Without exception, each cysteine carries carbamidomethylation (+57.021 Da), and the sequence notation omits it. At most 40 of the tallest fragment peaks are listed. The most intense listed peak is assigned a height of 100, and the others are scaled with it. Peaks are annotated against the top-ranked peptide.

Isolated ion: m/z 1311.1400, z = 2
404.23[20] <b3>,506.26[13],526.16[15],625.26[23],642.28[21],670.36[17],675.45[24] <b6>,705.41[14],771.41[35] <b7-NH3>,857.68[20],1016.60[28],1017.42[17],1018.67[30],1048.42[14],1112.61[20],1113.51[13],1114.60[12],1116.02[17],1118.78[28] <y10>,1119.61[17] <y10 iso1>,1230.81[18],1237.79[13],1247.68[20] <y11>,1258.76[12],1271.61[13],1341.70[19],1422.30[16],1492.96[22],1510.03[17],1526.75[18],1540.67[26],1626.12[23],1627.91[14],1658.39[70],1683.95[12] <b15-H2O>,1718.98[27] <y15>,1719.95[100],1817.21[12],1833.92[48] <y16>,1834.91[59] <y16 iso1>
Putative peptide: CENVATLDPINFETPEAYISLPK [90%]
Chemical formula: C117H181N27O39S
Calculated mass: 2620.2731 Da
Cleavages seen: 6 of 22
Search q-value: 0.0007
Order taken from the database: C1-N3, V4-T6, P9-F12, T14-K23

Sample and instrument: The study covers Mus musculus and Rattus norvegicus. Conditions of this sample: material: brain membrane fraction; treatment: affinity purification with anti-PTPRS; method: Orbitrap Elite, CID top10. The enzyme used for digestion was trypsin. How were the ions fragmented? By CID. Fragments were measured at unit resolution, so match them within 0.5 m/z.